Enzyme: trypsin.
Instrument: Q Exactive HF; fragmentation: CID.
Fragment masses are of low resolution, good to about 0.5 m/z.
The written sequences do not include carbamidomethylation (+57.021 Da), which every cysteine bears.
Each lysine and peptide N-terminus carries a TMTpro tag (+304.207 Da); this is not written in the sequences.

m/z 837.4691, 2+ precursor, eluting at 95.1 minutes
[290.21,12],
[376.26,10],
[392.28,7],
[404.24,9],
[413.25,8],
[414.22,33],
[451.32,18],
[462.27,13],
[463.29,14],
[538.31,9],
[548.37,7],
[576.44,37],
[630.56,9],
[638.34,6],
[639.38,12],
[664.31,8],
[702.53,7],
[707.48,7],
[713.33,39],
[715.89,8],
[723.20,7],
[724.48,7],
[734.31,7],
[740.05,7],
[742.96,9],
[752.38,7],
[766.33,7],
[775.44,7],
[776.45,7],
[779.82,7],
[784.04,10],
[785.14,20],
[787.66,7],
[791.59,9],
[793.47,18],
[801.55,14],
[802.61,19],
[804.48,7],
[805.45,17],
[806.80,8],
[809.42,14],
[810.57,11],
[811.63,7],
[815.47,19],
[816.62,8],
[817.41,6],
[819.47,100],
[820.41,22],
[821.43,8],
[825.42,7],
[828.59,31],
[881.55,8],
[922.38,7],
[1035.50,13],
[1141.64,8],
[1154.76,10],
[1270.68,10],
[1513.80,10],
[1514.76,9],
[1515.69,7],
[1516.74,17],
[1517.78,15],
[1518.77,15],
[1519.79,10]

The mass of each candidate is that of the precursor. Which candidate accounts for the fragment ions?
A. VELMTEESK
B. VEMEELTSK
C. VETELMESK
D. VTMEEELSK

(B)

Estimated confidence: confident
Fragment annotation:
451.32,y1+
538.31,y2+
639.38,y3+
752.38,y4+
881.55,y5+
1141.64,y7+
1270.68,y8+
404.24,b1+
664.31,b3+
793.47,b4+
922.38,b5+
1035.50,b6+
775.44,b4-H2O+
376.26,a1+
828.59,parent-H2O++